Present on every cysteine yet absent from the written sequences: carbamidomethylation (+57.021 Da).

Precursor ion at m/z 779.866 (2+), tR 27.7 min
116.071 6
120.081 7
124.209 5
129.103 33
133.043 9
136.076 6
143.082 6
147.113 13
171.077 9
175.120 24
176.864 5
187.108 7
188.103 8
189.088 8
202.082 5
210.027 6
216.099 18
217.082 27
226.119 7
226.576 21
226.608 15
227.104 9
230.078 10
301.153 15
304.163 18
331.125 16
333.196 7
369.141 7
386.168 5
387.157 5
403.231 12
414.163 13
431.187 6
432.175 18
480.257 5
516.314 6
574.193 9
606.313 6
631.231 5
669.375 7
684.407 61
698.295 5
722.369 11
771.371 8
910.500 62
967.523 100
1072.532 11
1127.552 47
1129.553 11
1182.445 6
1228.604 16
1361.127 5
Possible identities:
1. TDNTCGPEPALVER, 99%
Elemental formula: C63H103N19O25S
Calculated monoisotopic mass: 1557.7093 Da
Explained intensity: 65%
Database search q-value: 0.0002
Precursor neutral mass: 1557.717 Da
Fragment matches:
133.043	Imm-C(cam)
175.120	y1
188.103	int. NT-CO
189.088	a2
202.082	int. DN-CO
216.099	int. NT
217.082	b2
227.104	int. PE
230.078	int. DN
304.163	y2
331.125	b3
403.231	y3
414.163	b4-H2O
432.175	b4
516.314	y4
574.193	b5-H2O
684.407	y6
910.500	y8
967.523	y9
1127.552	y10
1228.604	y11

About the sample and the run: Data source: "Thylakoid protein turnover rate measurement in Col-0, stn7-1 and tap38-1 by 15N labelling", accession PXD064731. Species sampled: Arabidopsis thaliana. The study asks how state transitions affect thylakoid protein turnover in Arabidopsis. In vivo 15N labelling was used to measure turnover rates in wild type Col-0 and in stn7-1 and tap38-1 knockout mutants, which are locked in State I and State II respectively. Only two wild-type runs, at labelling time points T0 and T1, are present here. Conditions of this sample: strain: Col-0; genotype: wild type; treatment: 15N metabolic labelling. Enzyme: trypsin. Acquired on Orbitrap Exploris 240 with HCD.